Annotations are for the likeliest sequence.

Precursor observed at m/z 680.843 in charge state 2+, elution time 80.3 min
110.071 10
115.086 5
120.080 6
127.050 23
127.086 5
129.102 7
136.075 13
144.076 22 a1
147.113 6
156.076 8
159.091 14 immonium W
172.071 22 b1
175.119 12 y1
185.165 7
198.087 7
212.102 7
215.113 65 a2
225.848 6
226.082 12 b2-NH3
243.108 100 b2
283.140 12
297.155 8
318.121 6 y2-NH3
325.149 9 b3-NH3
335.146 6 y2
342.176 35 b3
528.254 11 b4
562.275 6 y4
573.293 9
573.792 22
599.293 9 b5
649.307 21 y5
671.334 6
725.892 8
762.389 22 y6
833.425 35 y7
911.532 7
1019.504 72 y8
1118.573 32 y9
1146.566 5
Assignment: [+57.0215]-NAVWALSNLC[+57.0215]R
Estimated confidence: 0.85
Chemical formula: C58H93N19O17S | Intensity explained: 73% | Bond coverage: 9 of 10 | Neutral mass: 1359.671 Da

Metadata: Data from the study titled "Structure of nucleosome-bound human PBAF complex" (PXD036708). In terms of species, the sample is from Homo sapiens. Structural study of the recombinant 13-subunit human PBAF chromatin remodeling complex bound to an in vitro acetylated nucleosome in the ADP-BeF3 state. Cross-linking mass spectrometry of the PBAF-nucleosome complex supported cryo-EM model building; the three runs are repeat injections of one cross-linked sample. Sample conditions: strain: Expi293F; material: purified recombinant PBAF complex bound to acetylated nucleosome; treatment: DSS cross-linking with ADP-BeF3. Digestion enzyme: trypsin. Run on Q Exactive, fragmented with HCD.